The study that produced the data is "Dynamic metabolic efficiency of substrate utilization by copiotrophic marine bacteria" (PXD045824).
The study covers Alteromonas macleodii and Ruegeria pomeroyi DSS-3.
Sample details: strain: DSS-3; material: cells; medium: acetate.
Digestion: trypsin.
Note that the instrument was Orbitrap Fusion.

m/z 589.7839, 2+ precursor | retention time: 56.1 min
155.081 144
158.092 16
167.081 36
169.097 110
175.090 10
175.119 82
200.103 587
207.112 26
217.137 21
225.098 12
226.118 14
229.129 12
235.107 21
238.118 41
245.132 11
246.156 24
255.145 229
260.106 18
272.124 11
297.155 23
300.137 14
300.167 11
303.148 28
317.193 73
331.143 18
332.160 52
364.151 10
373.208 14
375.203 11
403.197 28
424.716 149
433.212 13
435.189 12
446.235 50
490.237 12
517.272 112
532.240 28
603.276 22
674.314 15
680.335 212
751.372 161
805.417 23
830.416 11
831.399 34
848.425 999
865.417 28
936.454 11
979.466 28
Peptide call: AGAMPAYAEAAR [99%]
Formula: C50H79N15O16S | Calculated monoisotopic mass: 1177.5550 Da | Mass error: -1.5 ppm | Explained intensity: 82% | Bonds covered: 9 of 11 | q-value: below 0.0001 | Protein match: Cytokinin riboside 5'-monophosphate phosphoribohydrolase (SPO2337, Q5LQZ5) | Protein positions: 14-25 | Taxon: Ruegeria pomeroyi | Observed mass: 1177.553 Da | Order taken from the database: A1-A3
Assignments: 175.12 is y1, 246.16 is y2, 317.19 is y3, 446.24 is y4, 517.27 is y5, 680.34 is y6, 751.37 is y7, 848.43 is y8, 424.72 is y8²⁺, 979.47 is y9, 490.24 is y9²⁺, 200.10 is b3, 331.14 is b4, 158.09 is y1-NH3, 229.13 is y2-NH3, 300.17 is y3-NH3, 332.16 is y6-NH3²⁺, 830.42 is y8-H2O, 831.40 is y8-NH3, 303.15 is a4, 169.10 is int PA, 207.11 is int AY-CO, 235.11 is int AY, 260.11 is int GAM, 272.12 is int AEA, 300.14 is int AMP, 364.15 is int YAE, 403.20 is int PAYA, 435.19 is int AYAE, 532.24 is int PAYAE, 603.28 is int PAYAEA